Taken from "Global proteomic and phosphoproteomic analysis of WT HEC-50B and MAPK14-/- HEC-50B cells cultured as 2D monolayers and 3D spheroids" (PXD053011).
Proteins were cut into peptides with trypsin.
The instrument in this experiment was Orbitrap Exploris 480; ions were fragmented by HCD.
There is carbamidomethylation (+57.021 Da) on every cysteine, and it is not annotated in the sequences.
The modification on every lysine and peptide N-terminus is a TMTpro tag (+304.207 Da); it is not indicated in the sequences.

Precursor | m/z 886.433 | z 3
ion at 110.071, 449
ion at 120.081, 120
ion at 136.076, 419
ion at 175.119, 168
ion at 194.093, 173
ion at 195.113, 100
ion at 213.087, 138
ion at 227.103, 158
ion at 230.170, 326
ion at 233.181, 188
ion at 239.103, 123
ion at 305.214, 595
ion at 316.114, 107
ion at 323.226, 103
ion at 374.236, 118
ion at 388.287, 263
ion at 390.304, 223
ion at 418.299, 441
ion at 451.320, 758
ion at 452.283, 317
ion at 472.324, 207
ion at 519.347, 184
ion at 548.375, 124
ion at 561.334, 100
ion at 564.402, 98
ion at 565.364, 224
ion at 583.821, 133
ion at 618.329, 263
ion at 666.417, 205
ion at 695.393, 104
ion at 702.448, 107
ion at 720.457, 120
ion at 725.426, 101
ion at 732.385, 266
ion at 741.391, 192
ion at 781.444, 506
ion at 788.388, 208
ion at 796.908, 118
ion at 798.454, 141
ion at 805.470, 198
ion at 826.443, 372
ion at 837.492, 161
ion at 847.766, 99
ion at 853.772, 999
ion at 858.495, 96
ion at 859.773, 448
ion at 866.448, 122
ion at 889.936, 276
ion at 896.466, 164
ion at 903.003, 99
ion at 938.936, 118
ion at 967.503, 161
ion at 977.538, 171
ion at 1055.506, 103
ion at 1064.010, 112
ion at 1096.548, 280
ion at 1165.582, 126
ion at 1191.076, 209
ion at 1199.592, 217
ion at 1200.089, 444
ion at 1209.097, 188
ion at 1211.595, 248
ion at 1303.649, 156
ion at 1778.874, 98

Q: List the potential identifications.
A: ITFCPSRS[+79.9663]LDEADSENK (confidence 95%); alternatively ITFCPS[+79.9663]RSLDEADSENK (confidence 5%)
The peaks do not settle the modification site.

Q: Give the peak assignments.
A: y(1) at 451.320; y(2) at 565.364; y(4) at 781.444; y(5) at 896.466; y(6) at 967.503; y(7) at 1096.548; b(1) at 418.299; b(2) at 519.347; b(3) at 666.417; b(4) at 826.443; b(7)++ at 583.821; b(13)++ at 938.936; b(8)-H3PO4++ at 618.329; b(10)-H3PO4++ at 732.385; b(11)-H3PO4++ at 796.908; b(13)-H3PO4 at 1778.874; b(13)-H3PO4++ at 889.936; a(1) at 390.304; a(4) at 798.454; precursor-H3PO4+++ at 853.772; int. DEA at 316.114; immonium F at 120.081; whole tag at 305.214

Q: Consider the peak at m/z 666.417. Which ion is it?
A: The ion b(3) gives the peak at m/z 666.417; it corresponds to the first 3 residues (ITF), charge 1+.

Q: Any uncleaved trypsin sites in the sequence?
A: 1 missed: after R7.

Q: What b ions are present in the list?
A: b1, b2, b3, b4, b7 and b13.

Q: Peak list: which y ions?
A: y1, y2, y4, y5, y6 and y7.